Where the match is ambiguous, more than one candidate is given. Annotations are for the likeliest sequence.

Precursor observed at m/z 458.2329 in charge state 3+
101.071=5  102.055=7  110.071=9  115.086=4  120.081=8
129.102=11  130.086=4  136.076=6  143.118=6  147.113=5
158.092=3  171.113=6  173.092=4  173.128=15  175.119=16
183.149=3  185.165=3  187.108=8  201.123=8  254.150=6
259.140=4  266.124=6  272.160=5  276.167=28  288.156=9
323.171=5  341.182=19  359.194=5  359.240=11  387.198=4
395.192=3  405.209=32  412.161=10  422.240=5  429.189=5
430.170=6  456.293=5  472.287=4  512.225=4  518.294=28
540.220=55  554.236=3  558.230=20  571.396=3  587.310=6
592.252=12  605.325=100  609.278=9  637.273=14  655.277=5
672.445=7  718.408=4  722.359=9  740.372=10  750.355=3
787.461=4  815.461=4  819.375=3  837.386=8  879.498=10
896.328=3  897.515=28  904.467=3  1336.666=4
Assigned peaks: 175.12: y1+; 276.17: y2+; 405.21: y3+; 518.29: y4+; 605.33: y5+; 718.41: y6+; 815.46: y7+; 430.17: b3+; 558.23: b4+; 655.28: b5+; 158.09: y1-NH3+; 259.14: y2-NH3+; 387.20: y3-H2O+; 587.31: y5-H2O+; 412.16: b3-H2O+; 540.22: b4-H2O+; 637.27: b5-H2O+; 750.36: b6-H2O+; 837.39: b7-H2O+; 102.06: a1+; 173.13: int LS-CO; 201.12: int LS; 266.12: int HQ; 429.19: int YHQ; 101.07: immonium Q; 110.07: immonium H; 136.08: immonium Y
Best candidate: EYHQPLSLETR
Estimated probability: 99%
Other candidates: n/a
PTMs: none | Formula: C60H93N17O20 | Precursor error: -1.0 ppm | Intensity explained: 62% | Order not shown by the fragments: E1-H3

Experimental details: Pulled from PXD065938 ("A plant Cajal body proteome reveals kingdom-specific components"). Taxon: Nicotiana benthamiana. The sample: material: leaf nuclear fractions and isolated Cajal bodies; extract: fluorescence-activated sorted nuclei and particles, crosslink reversed; method: label-free, Orbitrap Exploris 480, top20 HCD; pooled peak list. The protease here was trypsin. Note that fragments of known charge are reported as if singly charged.